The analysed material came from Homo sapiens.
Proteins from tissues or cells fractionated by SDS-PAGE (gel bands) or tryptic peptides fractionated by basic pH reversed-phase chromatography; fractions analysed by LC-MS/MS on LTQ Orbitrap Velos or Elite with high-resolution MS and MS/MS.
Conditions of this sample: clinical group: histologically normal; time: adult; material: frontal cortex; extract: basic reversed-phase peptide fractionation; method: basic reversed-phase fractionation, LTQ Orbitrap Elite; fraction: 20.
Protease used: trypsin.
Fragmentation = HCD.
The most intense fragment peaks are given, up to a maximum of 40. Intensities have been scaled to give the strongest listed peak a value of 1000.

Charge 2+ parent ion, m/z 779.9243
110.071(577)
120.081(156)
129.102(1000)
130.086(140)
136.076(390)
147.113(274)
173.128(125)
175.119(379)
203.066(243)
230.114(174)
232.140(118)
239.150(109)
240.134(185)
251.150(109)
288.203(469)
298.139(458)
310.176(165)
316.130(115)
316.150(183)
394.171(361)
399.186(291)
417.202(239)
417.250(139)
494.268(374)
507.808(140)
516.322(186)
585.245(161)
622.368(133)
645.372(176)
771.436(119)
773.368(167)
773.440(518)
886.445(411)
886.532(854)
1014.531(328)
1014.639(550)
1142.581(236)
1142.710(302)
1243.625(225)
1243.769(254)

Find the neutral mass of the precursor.
1557.834 Da. Working: subtract the proton mass 1.00728 from the m/z, then multiply by 2.

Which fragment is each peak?
288.20: y2
298.14: b3-H2O
175.12: y1
399.19: b4-H2O
203.07: b2
417.20: b4
516.32: y4
316.15: b3
645.37: y5
507.81: y8(2+)
417.25: y3
622.37: y10(2+)

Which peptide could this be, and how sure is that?
DSLTQKLQEVEIR
Match probability: 99%
Alternatives: n/a

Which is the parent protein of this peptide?
Homer protein homolog 1 (HOMER1, Q86YM7), residues 285 to 297.